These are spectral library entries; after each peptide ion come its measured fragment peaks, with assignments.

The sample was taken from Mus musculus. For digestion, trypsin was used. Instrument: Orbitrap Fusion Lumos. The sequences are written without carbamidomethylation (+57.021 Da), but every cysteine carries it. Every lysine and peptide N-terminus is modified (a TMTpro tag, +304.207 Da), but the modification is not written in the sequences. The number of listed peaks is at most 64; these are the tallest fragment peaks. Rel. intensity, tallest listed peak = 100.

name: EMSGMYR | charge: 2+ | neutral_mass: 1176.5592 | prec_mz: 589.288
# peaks
101.071,"8"
102.056,"22" <imm. E>
104.054,"18" <imm. M>
106.665,"6"
107.195,"6"
109.769,"5"
110.072,"13"
115.087,"8"
116.071,"7"
121.122,"9"
136.076,"33" <imm. Y>
144.126,"5"
158.093,"19" <y1-NH3>
175.120,"65" <y1>
199.071,"6"
201.087,"8"
206.094,"9"
217.984,"6"
224.391,"5"
224.425,"5"
230.172,"18"
255.146,"8"
282.762,"6"
288.205,"13"
305.215,"13" <cleaved tag>
308.143,"6"
317.666,"7"
321.158,"20" <y2-NH3>
338.183,"9" <y2>
434.259,"32" <b1>
451.323,"10"
469.223,"8" <y3>
518.189,"5"
533.326,"25"
548.379,"10"
561.363,"6"
602.337,"6"
613.282,"7" <y5>
665.380,"6"
692.366,"6"
693.359,"14"
709.356,"33" <b4>
744.312,"29" <y6>
812.407,"11"
822.404,"13"
840.394,"16" <b5>
930.382,"7"
951.442,"11"
1003.441,"11"
1004.425,"14"
1005.416,"31"
1016.453,"24"
1021.434,"47"
1022.447,"100"
1051.473,"9"
$$$$
Certainty: high, 98%